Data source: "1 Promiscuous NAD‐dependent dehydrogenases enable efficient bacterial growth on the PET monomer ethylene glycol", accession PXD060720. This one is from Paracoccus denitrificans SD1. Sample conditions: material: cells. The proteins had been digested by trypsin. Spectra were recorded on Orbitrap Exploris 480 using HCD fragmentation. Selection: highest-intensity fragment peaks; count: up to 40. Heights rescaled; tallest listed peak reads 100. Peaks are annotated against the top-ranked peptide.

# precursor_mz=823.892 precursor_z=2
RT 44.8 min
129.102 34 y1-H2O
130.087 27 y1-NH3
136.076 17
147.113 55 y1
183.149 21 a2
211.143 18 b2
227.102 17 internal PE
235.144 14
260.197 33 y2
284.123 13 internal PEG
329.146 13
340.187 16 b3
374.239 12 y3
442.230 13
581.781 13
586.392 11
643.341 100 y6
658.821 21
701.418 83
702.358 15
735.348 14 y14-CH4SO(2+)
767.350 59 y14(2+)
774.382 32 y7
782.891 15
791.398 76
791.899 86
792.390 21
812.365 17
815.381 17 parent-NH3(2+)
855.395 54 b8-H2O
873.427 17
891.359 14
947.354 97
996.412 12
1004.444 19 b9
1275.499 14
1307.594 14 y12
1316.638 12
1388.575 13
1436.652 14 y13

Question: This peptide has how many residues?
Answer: The peptide is 15 residues long.

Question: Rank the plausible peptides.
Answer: LPEGTEM(+15.99)VMPGDNLK (confidence 0.99)